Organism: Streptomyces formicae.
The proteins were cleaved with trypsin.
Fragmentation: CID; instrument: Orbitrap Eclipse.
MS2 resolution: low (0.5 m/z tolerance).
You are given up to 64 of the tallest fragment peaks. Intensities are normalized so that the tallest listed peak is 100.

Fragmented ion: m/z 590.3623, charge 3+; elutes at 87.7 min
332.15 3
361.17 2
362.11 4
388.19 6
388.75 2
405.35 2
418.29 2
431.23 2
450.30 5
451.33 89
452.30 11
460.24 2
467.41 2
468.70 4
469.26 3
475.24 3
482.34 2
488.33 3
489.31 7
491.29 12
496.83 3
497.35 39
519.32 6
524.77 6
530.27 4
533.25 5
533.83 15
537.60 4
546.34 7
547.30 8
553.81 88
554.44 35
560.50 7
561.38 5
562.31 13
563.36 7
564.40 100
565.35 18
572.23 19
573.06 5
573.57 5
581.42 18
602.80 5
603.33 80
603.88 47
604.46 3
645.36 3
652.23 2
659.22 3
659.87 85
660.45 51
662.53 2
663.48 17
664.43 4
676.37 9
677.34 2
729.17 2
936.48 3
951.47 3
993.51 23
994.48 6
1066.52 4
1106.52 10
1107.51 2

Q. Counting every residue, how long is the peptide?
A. It contains 10 residues.

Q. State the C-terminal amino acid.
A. The residue is lysine (K).

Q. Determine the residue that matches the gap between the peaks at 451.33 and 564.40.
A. The peaks are 113.07 apart, matching leucine or isoleucine (L/I) with residue mass 113.08.

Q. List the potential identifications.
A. [TMTpro]-ELEPYGLVLK[TMTpro] [confident, 98%]

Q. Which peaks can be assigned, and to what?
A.
451.33	y1
564.40	y2
663.48	y3
388.75	y4++
676.37	b3
936.48	b5
468.70	b5++
993.51	b6
497.35	b6++
1106.52	b7
553.81	b7++
603.33	b8++
659.87	b9++
546.34	y2-H2O
519.32	a2
547.30	b2 or y7++
452.30	y1 isotope
565.35	y2 isotope
664.43	y3 isotope
677.34	b3 isotope
994.48	b6 isotope
1107.51	b7 isotope

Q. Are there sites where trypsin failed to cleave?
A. The peptide contains none.